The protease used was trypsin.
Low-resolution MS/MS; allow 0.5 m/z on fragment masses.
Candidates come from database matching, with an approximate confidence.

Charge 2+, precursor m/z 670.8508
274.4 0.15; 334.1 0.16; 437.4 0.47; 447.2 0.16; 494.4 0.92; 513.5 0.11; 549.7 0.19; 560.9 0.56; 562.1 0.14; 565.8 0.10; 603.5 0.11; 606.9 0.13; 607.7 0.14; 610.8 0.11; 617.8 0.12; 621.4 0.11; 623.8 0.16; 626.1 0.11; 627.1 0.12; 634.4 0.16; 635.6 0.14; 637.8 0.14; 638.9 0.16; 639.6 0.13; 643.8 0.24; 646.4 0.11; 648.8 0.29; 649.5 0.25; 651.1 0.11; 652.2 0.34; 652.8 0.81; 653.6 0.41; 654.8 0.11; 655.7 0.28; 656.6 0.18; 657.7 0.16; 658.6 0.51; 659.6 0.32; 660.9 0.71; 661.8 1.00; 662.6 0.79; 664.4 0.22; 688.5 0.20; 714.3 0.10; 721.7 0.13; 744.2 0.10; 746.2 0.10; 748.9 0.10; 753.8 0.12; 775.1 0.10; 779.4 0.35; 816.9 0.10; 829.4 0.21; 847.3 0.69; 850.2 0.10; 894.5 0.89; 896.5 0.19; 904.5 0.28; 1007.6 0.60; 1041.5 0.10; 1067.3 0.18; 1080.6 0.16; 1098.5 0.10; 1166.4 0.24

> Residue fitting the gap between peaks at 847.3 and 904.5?
The two peaks differ by 57.2; this matches glycine (G), residue mass 57.0.

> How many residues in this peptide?
12 residues long.

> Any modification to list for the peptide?
No, nothing to report.

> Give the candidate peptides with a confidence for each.
GYLLDDGIGYVR (very likely, 90%)

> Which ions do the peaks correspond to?
661.8: parent-H2O 2+; 494.4: y4; 894.5: y8; 847.3: b8; 1007.6: y9; 560.9: y10 2+; 437.4: y3; 779.4: y7; 904.5: b9; 1166.4: b11; 664.4: y6; 829.4: b8-H2O; 447.2: b4; 334.1: b3; 274.4: y2

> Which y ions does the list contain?
y2, y3, y4, y6, y7, y8, y9 and y10.

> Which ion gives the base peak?
The peak at m/z 661.8 is parent-H2O 2+: the whole peptide after loss of water.

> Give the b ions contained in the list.
b3, b4, b8, b9 and b11.